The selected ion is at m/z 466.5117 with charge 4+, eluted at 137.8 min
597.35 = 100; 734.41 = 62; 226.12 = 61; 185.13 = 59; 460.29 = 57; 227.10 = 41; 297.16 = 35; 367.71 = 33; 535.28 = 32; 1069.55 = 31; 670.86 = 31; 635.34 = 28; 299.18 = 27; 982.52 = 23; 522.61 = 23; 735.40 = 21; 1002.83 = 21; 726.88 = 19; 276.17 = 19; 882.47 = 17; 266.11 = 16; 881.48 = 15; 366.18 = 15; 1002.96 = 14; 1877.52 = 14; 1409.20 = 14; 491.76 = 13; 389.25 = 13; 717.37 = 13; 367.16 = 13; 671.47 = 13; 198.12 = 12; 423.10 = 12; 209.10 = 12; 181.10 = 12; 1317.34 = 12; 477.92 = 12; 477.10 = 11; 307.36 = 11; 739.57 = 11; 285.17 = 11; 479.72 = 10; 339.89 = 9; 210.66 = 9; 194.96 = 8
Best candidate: ALIPQASLSTFHHALTR
Match probability: 0.99
PTMs: none | Neutral mass: 1862.018 Da
Explained peaks: 276.17 y2; 389.25 y3; 460.29 y4; 597.35 y5; 299.18 y5^2+; 734.41 y6; 367.71 y6^2+; 881.48 y7; 982.52 y8; 491.76 y8^2+; 1069.55 y9; 535.28 y9^2+; 635.34 y11^2+; 670.86 y12^2+; 522.61 y14^3+; 185.13 b2; 198.12 int. PQ-CO; 209.10 int. HA; 226.12 int. PQ; 297.16 int. PQA; 882.47 y7 isotope

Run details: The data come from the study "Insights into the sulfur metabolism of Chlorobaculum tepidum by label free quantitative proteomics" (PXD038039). The sample was prepared from Chlorobaculum tepidum TLS. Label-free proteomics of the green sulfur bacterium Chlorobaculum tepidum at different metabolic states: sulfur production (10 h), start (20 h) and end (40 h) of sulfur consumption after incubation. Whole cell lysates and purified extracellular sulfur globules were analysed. Experimental condition: material: whole cell lysate; time: 40 hours post incubation. Enzymatic digestion was performed using trypsin. Fragmentation type: HCD.